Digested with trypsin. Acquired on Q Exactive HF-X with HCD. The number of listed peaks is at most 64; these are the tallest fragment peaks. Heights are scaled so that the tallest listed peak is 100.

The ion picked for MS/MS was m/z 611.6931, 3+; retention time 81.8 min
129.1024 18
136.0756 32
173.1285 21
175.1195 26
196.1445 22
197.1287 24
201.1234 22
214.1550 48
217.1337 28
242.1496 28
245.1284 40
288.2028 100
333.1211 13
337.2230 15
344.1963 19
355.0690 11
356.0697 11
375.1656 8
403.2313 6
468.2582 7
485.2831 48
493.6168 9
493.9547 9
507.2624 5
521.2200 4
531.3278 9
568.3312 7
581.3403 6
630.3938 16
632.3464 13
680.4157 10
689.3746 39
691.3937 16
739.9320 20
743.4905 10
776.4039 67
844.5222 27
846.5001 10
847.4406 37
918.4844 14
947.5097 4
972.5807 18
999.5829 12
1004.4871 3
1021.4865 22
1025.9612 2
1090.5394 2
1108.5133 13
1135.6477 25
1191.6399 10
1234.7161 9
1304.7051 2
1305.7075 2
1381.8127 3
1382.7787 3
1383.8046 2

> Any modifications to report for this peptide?
No, none to report.

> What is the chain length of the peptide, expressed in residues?
The peptide is 15 residues long.

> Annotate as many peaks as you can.
y1 +R 175.12
y2 +I 288.20
y3 +D 403.23
y4 +K 531.33
y5 +V 630.39
y6 +I 743.49
y7 +T 844.52
y8 +Q 972.58
y9 +Y 1135.65
y9 2+ 568.33
y10 +V 1234.72
y11 2+ +F 691.39
y12 2+ +P 739.93
y12 3+ 493.62
b2 +QI 242.15
b3-H2O 337.22
b5-H2O 581.34
b6-H2O 680.42
a2 214.16
internal-PF-CO 217.13
internal-PF 245.13
internal-PFV 344.20
internal-PFVY 507.26
Imm-Y 136.08
y12 3+ isotope 493.95

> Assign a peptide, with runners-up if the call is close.
QILPFVYQTIVKDIR (99%)